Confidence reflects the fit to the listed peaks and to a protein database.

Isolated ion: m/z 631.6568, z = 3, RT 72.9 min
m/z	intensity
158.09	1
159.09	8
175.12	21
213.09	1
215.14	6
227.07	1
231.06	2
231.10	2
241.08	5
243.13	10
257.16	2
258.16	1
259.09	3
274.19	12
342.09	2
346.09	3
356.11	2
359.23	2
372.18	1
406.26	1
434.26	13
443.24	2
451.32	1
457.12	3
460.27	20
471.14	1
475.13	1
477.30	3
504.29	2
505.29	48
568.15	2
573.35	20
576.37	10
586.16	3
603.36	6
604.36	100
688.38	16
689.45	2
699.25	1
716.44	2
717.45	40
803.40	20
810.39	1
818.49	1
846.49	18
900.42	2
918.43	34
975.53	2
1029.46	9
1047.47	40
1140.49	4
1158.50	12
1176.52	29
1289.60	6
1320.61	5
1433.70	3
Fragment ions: 158.09 -> y1-NH3, 159.09 -> Imm-W, 175.12 -> y1, 215.14 -> int(LE-CO), 231.06 -> int(DD), 231.10 -> int(EE-CO), 241.08 -> int(EE-H2O), 243.13 -> int(LE), 257.16 -> y2-NH3, 259.09 -> int(EE), 274.19 -> y2, 346.09 -> int(DDD), 372.18 -> int(LEE), 406.26 -> a1, 434.26 -> b1, 443.24 -> y3-NH3, 460.27 -> y3, 475.13 -> int(EDDD), 477.30 -> a2, 505.29 -> b2, 573.35 -> y4, 576.37 -> a3, 604.36 -> b3, 688.38 -> y5, 689.45 -> a4, 717.45 -> b4, 803.40 -> y6, 818.49 -> a5, 846.49 -> b5, 900.42 -> y7-H2O, 918.43 -> y7, 975.53 -> b6, 1029.46 -> y8-H2O, 1047.47 -> y8, 1158.50 -> y9-H2O, 1176.52 -> y9, 1289.60 -> y10, 1320.61 -> b9, 1433.70 -> b10
Call: (tmtpro)-EAVLEEDDDLWVR
P(correct): 99%
Formula: C77[13C]7H130N18[15N]2O29
Monoisotopic mass: 1891.9488 Da
Mass error: -0.1 ppm
Matched intensity: 94%
Backbone bonds with an ion: 12 of 12
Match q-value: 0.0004
Source protein: Syntaxin-binding protein 3 (Stxbp3, Q60770)
Residues: 279-291
Observed mass: 1891.949 Da

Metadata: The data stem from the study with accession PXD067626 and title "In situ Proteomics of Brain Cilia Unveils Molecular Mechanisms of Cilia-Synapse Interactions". The material is from Mus musculus. Proteins were subjected to digestion with trypsin. Fragmentation mode: HCD.